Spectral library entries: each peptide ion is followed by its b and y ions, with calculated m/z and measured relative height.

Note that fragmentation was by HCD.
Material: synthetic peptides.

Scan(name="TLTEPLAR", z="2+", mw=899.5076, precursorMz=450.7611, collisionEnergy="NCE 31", mz=np.array([175.119, 215.139, 228.650, 246.156, 316.187, 343.695, 445.229, 456.293, 585.336, 686.383, 799.467]), intensity=np.array([7, 28, 7, 2, 4, 1, 2, 64, 16, 100, 1]), ann=["y1", "b2", "y4(2+)", "y2", "b3", "y6(2+)", "b4", "y4", "y5", "y6", "y7"])

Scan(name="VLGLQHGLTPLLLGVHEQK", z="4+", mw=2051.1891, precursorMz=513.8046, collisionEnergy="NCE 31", mz=np.array([147.113, 213.160, 270.181, 271.140, 275.171, 349.185, 378.561, 404.214, 405.727, 460.272, 462.269, 514.631, 541.273, 567.338, 595.012, 614.019, 617.861, 640.341, 651.714, 697.363, 702.914, 771.444, 810.447, 919.536, 923.531, 1133.668]), intensity=np.array([16, 42, 5, 5, 9, 16, 4, 7, 32, 7, 16, 12, 25, 28, 3, 100, 6, 13, 40, 99, 10, 17, 62, 5, 27, 8]), ann=["y1", "b2", "b3", "y4(2+)", "y2", "y6(2+)", "y10(3+)", "y3", "y7(2+)", "b9(2+)", "y8(2+)", "y14(3+)", "y4", "y10(2+)", "y16(3+)", "y17(3+)", "y11(2+)", "y5", "y18(3+)", "y6", "y13(2+)", "y14(2+)", "y7", "b9", "y8", "y10"])

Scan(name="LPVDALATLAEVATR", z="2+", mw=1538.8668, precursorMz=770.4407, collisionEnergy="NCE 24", mz=np.array([175.119, 211.144, 276.167, 310.213, 347.204, 425.239, 446.272, 496.277, 575.315, 609.361, 646.352, 665.372, 680.398, 713.899, 759.436, 781.445, 860.484, 894.529, 931.521, 965.567, 1044.605, 1094.609, 1115.642, 1193.678, 1230.669, 1264.715, 1329.737, 1365.762, 1426.790]), intensity=np.array([8, 31, 18, 26, 26, 33, 22, 64, 35, 69, 79, 4, 51, 93, 47, 21, 85, 19, 100, 10, 41, 7, 19, 6, 32, 5, 19, 1, 1]), ann=["y1", "b2", "y2", "b3", "y3", "b4", "y4", "b5", "y5", "b6", "y6", "y13(2+)", "b7", "y14(2+)", "y7", "b8", "y8", "b9", "y9", "b10", "y10", "b11", "y11", "b12", "y12", "b13", "y13", "b14", "y14"])

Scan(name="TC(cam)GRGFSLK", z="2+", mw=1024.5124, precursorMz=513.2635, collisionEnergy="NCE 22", mz=np.array([147.113, 260.197, 262.086, 347.229, 383.669, 440.211, 462.740, 475.208, 551.319, 679.298, 764.441, 766.330, 879.414, 924.472]), intensity=np.array([79, 18, 15, 10, 6, 9, 17, 9, 5, 11, 23, 24, 100, 3]), ann=["y1", "y2", "b2", "y3", "b7(2+)", "b8(2+)", "y8(2+)", "b4", "y5", "b6", "y7", "b7", "b8", "y8"])

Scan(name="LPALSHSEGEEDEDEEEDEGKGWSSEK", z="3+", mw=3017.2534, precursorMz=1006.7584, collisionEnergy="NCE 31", mz=np.array([147.113, 211.144, 276.155, 282.181, 363.187, 395.265, 439.722, 450.219, 482.297, 504.243, 561.757, 575.772, 619.356, 626.278, 633.286, 636.299, 690.799, 693.320, 697.807, 706.388, 755.321, 812.834, 819.842, 821.415, 835.431, 877.355, 878.437, 884.363, 934.869, 948.885, 999.390, 1007.479, 1021.495, 1092.422, 1122.506, 1150.537, 1156.943, 1200.459, 1251.549, 1265.564, 1268.989, 1312.505, 1369.047, 1380.591, 1394.607, 1404.566, 1453.092, 1509.634, 1624.661, 1638.677]), intensity=np.array([10, 12, 4, 25, 11, 7, 5, 20, 4, 6, 6, 2, 5, 6, 7, 8, 8, 34, 3, 3, 22, 5, 7, 5, 6, 5, 20, 5, 2, 2, 2, 100, 6, 3, 17, 6, 3, 8, 13, 6, 7, 10, 3, 9, 3, 3, 2, 10, 3, 3]), ann=["y1", "b2", "y2", "b3", "y3", "b4", "y8(2+)", "y4", "b5", "y9(2+)", "y10(2+)", "b11(2+)", "b6", "y11(2+)", "b12(2+)", "y5", "y12(2+)", "y6", "b13(2+)", "b7", "y13(2+)", "y14(2+)", "b15(2+)", "y7", "b8", "y15(2+)", "y8", "b16(2+)", "y16(2+)", "b17(2+)", "y17(2+)", "y9", "b10", "y19(2+)", "y10", "b11", "y20(2+)", "y21(2+)", "y11", "b12", "y22(2+)", "y23(2+)", "y24(2+)", "y12", "b13", "y25(2+)", "y26(2+)", "y13", "y14", "b15"])

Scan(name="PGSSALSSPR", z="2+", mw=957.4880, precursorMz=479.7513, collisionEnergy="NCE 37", mz=np.array([155.081, 175.119, 242.114, 272.172, 359.198, 359.204, 446.236, 559.320, 630.357, 717.389, 804.421, 861.442]), intensity=np.array([77, 54, 23, 31, 15, 15, 38, 30, 30, 31, 52, 100]), ann=["b2", "y1", "b3", "y2", "y7(2+)", "y3", "y4", "y5", "y6", "y7", "y8", "y9"])

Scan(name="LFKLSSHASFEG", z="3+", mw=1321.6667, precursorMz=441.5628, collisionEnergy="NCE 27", mz=np.array([205.082, 261.160, 389.255, 407.235, 442.753, 486.269, 502.339, 559.803, 624.325, 813.462, 884.499, 971.531]), intensity=np.array([3, 39, 5, 25, 38, 100, 9, 40, 23, 7, 4, 7]), ann=["y2", "b2", "b3", "b7(2+)", "b8(2+)", "b9(2+)", "b4", "b10(2+)", "b11(2+)", "b7", "b8", "b9"])

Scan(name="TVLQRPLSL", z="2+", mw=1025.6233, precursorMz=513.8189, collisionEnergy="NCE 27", mz=np.array([132.102, 201.123, 219.134, 299.687, 314.207, 332.218, 348.214, 357.219, 404.756, 413.761, 429.271, 442.266, 448.272, 463.295, 585.372, 598.367, 695.420, 713.430, 808.504, 826.515, 895.536, 925.583]), intensity=np.array([4, 39, 8, 1, 3, 1, 3, 1, 2, 13, 5, 1, 1, 1, 13, 5, 6, 31, 7, 100, 3, 2]), ann=["y1", "b2", "y2", "b5(2+)", "b3", "y3", "b6(2+)", "y6(2+)", "b7(2+)", "y7(2+)", "y4", "b4", "b8(2+)", "y8(2+)", "y5", "b5", "b6", "y6", "b7", "y7", "b8", "y8"])